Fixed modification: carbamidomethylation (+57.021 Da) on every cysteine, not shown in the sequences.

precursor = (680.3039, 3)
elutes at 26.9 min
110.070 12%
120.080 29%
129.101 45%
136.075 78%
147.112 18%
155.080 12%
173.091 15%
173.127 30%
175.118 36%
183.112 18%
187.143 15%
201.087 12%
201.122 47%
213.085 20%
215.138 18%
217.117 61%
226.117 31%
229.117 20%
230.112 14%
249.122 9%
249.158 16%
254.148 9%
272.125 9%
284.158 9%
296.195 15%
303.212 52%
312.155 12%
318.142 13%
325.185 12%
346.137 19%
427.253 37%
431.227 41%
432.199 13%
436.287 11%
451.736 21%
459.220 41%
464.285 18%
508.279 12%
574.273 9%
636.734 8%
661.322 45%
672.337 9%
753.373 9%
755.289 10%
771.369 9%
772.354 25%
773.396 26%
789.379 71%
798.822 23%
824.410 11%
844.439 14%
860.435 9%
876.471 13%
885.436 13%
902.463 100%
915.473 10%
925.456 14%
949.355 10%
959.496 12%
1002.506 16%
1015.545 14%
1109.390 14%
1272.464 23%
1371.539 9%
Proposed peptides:
- VTIEPQVYCGHCYPCR - very high, 99%
Modified residues: only the fixed ones
Chemical formula: C87H131N25O26S3
Monoisotopic mass: 2037.8859 Da
Precursor error: +1.9 ppm
Explained intensity: 25%
Backbone bonds with an ion: 8 of 15
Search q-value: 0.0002
Peaks accounted for: {"110.070": "immonium H", "136.075": "immonium Y", "173.127": "a2", "175.118": "y1", "183.112": "b2-H2O", "201.122": "b2", "296.195": "b3-H2O", "325.185": "int. PQV", "432.199": "y3", "636.734": "y9++", "755.289": "y5", "798.822": "y12++", "1109.390": "y8", "1272.464": "y9", "1371.539": "y10"}

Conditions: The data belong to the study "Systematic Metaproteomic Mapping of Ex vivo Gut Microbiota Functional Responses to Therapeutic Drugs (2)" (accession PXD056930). Conditions of this sample: organism: human gut metagenome; material: feces (ex vivo cultured gut microbiota). Protease: trypsin. Mass spectrometer Orbitrap Exploris 480, fragmentation HCD.